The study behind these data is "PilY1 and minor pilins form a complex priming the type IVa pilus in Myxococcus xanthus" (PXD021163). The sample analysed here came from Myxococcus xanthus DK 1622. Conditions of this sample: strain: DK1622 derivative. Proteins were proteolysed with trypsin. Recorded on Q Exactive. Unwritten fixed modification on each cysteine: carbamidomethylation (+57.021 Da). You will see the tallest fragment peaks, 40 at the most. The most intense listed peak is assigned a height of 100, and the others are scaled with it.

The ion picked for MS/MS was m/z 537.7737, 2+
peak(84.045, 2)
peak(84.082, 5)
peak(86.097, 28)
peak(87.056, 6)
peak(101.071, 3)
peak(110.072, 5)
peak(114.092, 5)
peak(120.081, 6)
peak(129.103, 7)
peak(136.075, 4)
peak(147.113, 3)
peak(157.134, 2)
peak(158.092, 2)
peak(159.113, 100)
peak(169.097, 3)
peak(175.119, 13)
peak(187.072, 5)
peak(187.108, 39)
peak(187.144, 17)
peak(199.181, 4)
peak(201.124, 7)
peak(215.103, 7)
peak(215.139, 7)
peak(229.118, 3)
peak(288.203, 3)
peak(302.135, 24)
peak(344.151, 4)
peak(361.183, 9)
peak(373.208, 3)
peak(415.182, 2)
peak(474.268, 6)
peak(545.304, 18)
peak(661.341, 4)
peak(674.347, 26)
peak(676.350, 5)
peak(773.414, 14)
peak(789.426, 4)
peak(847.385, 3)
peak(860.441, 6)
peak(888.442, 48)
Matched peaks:
| m/z | ion |
|---|---|
| 159.113 | a2 |
| 888.442 | y8 |
| 187.108 | b2 |
| 86.097 | L/I immonium |
| 674.347 | y6 |
| 302.135 | b3 |
| 545.304 | y5 |
| 773.414 | y7 |
| 175.119 | y1 |
| 361.183 | y3 |
| 215.103 | int(VD) |
| 201.124 | int(VE-CO) |
| 474.268 | y4 |
| 187.072 | int(GE) |
| 169.097 | b2-H2O |
| 229.118 | int(VE) |
| 415.182 | int(DVEA) |
| 158.092 | y1-NH3 |
| 84.045 | E-H2O immonium |
Best match: SVDVEALGER, probability 99%
Mods: none
Molecular formula: C44H75N13O18
Theoretical neutral mass: 1073.5353 Da
Mass error: -2.3 ppm
Source protein: Carbamoyltransferase family protein (MXAN_1288, Q1DCS8)
Species: Myxococcus xanthus